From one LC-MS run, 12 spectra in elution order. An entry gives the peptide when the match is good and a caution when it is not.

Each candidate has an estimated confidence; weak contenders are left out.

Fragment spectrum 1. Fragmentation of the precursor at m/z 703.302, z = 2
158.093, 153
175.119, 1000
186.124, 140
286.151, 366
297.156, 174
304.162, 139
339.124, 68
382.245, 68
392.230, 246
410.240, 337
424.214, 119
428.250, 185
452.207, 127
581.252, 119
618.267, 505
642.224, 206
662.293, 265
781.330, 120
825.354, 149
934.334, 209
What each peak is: 175.119 [y1], 304.162 [y2], 662.293 [y5], 825.354 [y6], 339.124 [b3], 452.207 [b4], 581.252 [b5], 158.093 [y1-17], 286.151 [y2-18], 424.214 [a4], 186.124 [int. GK], 428.250 [int. GKLE]
Shortlist:
1. EGKLEYPTC[+57.0215]ER plus an aluminium ion in place of three protons (+23.958 Da), site not determined (good)
Measured neutral mass: 1404.589 Da

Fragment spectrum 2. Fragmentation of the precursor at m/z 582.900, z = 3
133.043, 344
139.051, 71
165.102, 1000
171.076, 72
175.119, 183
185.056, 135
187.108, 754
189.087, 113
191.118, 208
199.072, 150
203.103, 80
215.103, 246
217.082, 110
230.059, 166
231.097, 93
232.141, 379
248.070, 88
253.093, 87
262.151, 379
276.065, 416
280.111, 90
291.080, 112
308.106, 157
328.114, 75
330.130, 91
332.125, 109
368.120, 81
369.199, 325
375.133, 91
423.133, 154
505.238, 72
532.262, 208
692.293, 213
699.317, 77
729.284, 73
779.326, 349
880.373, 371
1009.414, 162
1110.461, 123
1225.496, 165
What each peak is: 175.119 [y1], 232.141 [y2], 369.199 [y3], 532.262 [y4], 692.293 [y5], 779.326 [y6], 880.373 [y7], 1009.414 [y8], 1110.461 [y9], 1225.496 [y10], 308.106 [b2], 423.133 [b3], 280.111 [a2], 330.130 [int. DVD], 375.133 [int. C[+57.0215]DV], 133.043 [C(cam) immonium]
Shortlist:
1. FC[+57.0215]DVDTETSC[+57.0215]YHGR (fair)
Measured neutral mass: 1745.678 Da

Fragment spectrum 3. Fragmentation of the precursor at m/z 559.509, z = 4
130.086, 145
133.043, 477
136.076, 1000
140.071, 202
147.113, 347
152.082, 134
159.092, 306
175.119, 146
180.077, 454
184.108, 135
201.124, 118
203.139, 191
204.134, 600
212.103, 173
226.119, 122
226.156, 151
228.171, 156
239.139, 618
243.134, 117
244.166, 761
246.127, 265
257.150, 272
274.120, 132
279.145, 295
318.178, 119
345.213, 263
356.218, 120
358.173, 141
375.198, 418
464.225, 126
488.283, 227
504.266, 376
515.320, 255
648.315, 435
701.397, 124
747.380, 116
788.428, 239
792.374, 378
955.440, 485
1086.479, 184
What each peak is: 147.113 [y1], 204.134 [y2], 318.178 [y3], 375.198 [y4], 488.283 [y5], 648.315 [y6], 747.380 [y7], 792.374 [b7], 955.440 [b8], 1086.479 [b9], 130.086 [y1-17], 358.173 [y4-17], 243.134 [int. LE], 246.127 [int. C[+57.0215]L-28], 274.120 [int. C[+57.0215]L], 133.043 [C(cam) immonium], 136.076 [Y immonium]
Shortlist:
1. [+57.0215]-RPHETGGYMLEC[+57.0215]VC[+57.0215]LGNGK (tentative)
2. RPH[+57.0215]ETGGYMLEC[+57.0215]VC[+57.0215]LGNGK (speculative)
Same sequence; the site is what is uncertain.
Measured neutral mass: 2234.007 Da

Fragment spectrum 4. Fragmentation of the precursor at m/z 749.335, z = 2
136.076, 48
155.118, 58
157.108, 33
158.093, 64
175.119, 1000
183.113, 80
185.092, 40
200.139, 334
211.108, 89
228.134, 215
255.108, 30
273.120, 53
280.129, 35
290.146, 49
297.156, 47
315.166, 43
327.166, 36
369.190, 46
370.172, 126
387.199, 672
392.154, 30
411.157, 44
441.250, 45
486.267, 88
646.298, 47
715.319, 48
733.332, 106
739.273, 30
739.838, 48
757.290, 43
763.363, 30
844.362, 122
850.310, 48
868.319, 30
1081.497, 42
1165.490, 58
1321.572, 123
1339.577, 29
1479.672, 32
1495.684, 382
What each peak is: 175.119 [y1], 290.146 [y2], 387.199 [y3], 486.267 [y4], 646.298 [y5], 733.332 [y6], 228.134 [b2], 315.166 [b3], 157.108 [y1-18], 158.093 [y1-17], 273.120 [y2-17], 369.190 [y3-18], 370.172 [y3-17], 715.319 [y6-18], 868.319 [y7-18], 1165.490 [y10-18], 211.108 [b2-17], 297.156 [b3-18], 200.139 [a2], 185.092 [int. SP]
Shortlist:
1. NLSPSLESC[+57.0215]VPDR plus an aluminium ion in place of three protons (+23.958 Da), site not determined (good)
Measured neutral mass: 1496.655 Da

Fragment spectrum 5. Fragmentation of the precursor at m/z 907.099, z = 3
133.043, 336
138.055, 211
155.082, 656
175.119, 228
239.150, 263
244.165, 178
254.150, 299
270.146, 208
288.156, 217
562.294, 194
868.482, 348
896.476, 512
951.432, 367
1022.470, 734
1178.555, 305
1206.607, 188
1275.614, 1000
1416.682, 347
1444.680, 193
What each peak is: 175.119 [y1], 562.294 [y6], 951.432 [y9], 1022.470 [y10], 1178.555 [y12], 1275.614 [y13], 896.476 [b8], 1444.680 [b13], 239.150 [b2-17], 868.482 [a8], 1416.682 [a13], 155.082 [int. PG], 254.150 [int. PGV], 133.043 [C(cam) immonium]
Shortlist:
1. VRPLAQC[+57.0215]APGSC[+57.0215]FPGVAC[+57.0215]TQTASGAR (good)
PTMs: carbamidomethylation on C7, carbamidomethylation on C12 and carbamidomethylation on C18; Matched intensity: 85%; Measured neutral mass: 2718.275 Da

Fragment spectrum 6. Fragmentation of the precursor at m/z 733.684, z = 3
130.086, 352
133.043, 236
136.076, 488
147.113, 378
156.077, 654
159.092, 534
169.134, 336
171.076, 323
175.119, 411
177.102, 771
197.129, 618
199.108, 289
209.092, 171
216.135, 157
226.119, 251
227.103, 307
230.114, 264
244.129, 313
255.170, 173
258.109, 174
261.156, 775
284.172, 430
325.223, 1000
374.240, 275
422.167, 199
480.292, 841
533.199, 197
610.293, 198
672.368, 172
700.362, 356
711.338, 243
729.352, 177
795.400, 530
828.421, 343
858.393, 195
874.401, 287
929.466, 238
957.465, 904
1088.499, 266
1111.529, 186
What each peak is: 147.113 [y1], 261.156 [y2], 374.240 [y3], 795.400 [y7], 1111.529 [y10], 700.362 [b6], 828.421 [b7], 957.465 [b8], 1088.499 [b9], 130.086 [y1-17], 244.129 [y2-17], 672.368 [a6], 929.466 [a8], 422.167 [int. GSNY], 136.076 [Y immonium]
Shortlist:
1. VSDRELQEMSTQGSNYINK (good)
PTMs: none; Matched intensity: 38%; Measured neutral mass: 2198.030 Da

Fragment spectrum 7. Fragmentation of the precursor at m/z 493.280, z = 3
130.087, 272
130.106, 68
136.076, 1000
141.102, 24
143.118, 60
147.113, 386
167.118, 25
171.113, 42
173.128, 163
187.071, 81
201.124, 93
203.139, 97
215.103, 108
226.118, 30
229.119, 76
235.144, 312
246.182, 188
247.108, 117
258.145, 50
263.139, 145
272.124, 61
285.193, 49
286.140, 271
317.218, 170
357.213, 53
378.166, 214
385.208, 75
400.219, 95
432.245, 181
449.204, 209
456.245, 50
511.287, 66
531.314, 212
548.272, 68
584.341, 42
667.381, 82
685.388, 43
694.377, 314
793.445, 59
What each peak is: 147.113 [y1], 246.182 [y2], 317.218 [y3], 432.245 [y4], 531.314 [y5], 694.377 [y6], 793.445 [y7], 285.193 [b2], 400.219 [b3], 584.341 [b5], 685.388 [b6], 130.087 [y1-17], 667.381 [b6-18], 143.118 [int. AV-28], 171.113 [int. AV], 173.128 [int. TV-28], 187.071 [int. DA], 201.124 [int. TV], 215.103 [int. VD], 229.119 [int. DL], 235.144 [int. VY-28], 263.139 [int. VY], 286.140 [int. VDA], 357.213 [int. KDL], 378.166 [int. YVD], 385.208 [int. VDAV], 449.204 [int. YVDA], 136.076 [Y immonium]
Shortlist:
1. [+57.0215]-VKDLATVYVDAVK (fair)
Measured neutral mass: 1476.818 Da

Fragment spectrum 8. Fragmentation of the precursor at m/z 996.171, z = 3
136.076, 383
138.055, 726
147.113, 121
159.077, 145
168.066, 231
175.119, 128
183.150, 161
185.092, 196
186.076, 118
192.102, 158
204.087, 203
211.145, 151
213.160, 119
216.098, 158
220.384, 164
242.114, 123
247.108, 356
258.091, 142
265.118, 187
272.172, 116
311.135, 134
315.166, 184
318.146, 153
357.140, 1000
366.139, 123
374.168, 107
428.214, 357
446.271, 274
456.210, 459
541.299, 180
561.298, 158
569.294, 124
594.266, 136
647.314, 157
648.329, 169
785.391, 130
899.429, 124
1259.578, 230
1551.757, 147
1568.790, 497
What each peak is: 147.113 [y1], 446.271 [y4], 561.298 [y5], 648.329 [y6], 785.391 [y7], 899.429 [y8], 1259.578 [y11], 1568.790 [y14], 265.118 [b2], 1551.757 [y14-17], 247.108 [b2-18], 318.146 [b3-18], 242.114 [int. PSG], 315.166 [int. SQV], 357.140 [int. PSGD], 374.168 [int. ASSQ], 456.210 [int. PSGDV], 136.076 [Y immonium]
Shortlist:
1. YTASSQVLLPSGDVPLVC[+57.0215]TVNHSN[+0.9840]GNKK (good)
PTMs: carbamidomethylation on C18 and deamidation on N24; Matched intensity: 54%; Measured neutral mass: 2985.491 Da

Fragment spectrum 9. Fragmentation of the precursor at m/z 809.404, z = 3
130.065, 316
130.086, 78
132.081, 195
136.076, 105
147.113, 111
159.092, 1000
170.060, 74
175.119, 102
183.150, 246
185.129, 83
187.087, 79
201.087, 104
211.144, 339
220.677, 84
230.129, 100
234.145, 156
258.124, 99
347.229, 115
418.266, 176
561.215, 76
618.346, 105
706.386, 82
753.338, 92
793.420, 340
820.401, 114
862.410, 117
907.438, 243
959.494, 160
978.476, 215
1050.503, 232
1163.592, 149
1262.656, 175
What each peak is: 147.113 [y1], 234.145 [y2], 347.229 [y3], 418.266 [y4], 618.346 [y6], 820.401 [y8], 907.438 [y9], 978.476 [y10], 211.144 [b2], 706.386 [b7], 793.420 [b8], 1050.503 [b10], 1163.592 [b11], 1262.656 [b12], 130.086 [y1-17], 183.150 [a2], 185.129 [int. AL], 201.087 [int. AE], 230.129 [int. WA-28], 258.124 [int. WA], 159.092 [W immonium]
Shortlist:
1. [+26.0157]-LAVTTHGSPC[+57.0215]LVWASSDAEALSK (good)
PTMs: an acetaldehyde adduct on the N-terminus and carbamidomethylation on C10; Matched intensity: 75%; Measured neutral mass: 2425.190 Da

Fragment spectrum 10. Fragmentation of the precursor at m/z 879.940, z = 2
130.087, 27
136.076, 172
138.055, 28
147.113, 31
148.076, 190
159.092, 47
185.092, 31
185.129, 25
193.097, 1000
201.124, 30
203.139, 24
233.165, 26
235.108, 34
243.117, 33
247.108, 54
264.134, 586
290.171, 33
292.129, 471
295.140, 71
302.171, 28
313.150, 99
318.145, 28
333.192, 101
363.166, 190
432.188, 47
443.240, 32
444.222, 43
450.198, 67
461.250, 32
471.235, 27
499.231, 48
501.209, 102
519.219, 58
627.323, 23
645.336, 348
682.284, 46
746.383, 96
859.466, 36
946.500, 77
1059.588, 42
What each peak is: 147.113 [y1], 333.192 [y2], 461.250 [y3], 645.336 [y5], 746.383 [y6], 859.466 [y7], 946.500 [y8], 1059.588 [y9], 292.129 [b2], 363.166 [b3], 450.198 [b4], 130.087 [y1-17], 443.240 [y3-18], 444.222 [y3-17], 627.323 [y5-18], 432.188 [b4-18], 519.219 [b5-18], 682.284 [b6-18], 193.097 [a1], 264.134 [a2], 185.092 [int. PS], 201.124 [int. LS], 295.140 [int. PSQ-18], 302.171 [int. SLT], 313.150 [int. PSQ], 499.231 [int. PSQW], 136.076 [Y immonium], 159.092 [W immonium]
Shortlist:
1. [+57.0215]-YAASSYLSLTPSQWK (fair)
Measured neutral mass: 1757.865 Da

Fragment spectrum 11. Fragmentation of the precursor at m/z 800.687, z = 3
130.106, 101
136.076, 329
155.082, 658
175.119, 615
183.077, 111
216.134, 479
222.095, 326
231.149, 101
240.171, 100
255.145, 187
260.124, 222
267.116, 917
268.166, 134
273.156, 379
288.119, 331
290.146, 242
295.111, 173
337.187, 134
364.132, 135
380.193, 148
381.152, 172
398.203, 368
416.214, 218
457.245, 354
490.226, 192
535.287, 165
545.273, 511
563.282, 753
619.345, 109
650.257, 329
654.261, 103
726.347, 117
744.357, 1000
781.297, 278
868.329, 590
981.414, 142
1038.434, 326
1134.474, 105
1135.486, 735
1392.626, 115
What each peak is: 175.119 [y1], 290.146 [y2], 490.226 [y4], 650.257 [y5], 781.297 [y6], 868.329 [y7], 981.414 [y8], 1038.434 [y9], 1135.486 [y10], 1392.626 [y13], 295.111 [b2], 364.132 [b3-18], 1134.474 [b11-18], 267.116 [a2], 155.082 [int. PG], 268.166 [int. LPG], 381.152 [int. N[+0.9840]GHA], 136.076 [Y immonium]
Shortlist:
1. MYSVN[+0.9840]GHAFGSLPGLSMC[+57.0215]AEDR (good)
PTMs: deamidation on N5 and carbamidomethylation on C18; Matched intensity: 49%; Measured neutral mass: 2399.039 Da

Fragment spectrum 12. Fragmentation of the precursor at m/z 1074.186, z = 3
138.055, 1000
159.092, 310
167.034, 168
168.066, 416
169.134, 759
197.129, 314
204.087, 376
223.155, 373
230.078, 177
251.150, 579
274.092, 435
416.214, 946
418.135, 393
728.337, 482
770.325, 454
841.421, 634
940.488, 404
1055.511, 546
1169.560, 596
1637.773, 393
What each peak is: 416.214 [y4], 770.325 [y7], 1637.773 [y15], 251.150 [b2], 728.337 [b6], 841.421 [b7], 940.488 [b8], 1055.511 [b9], 1169.560 [b10], 223.155 [a2], 169.134 [int. PV-28], 197.129 [int. PV], 230.078 [int. DN], 159.092 [W immonium]
Shortlist:
1. HLDFNTLVDNISVDPVTGDLWVGC[+57.0215]HPN[+0.9840]GK (fair)
Measured neutral mass: 3219.536 Da

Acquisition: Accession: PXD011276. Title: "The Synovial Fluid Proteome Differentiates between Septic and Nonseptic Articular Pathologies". The sample derives from Equus caballus. Digestion: trypsin. Instrument | Q Exactive.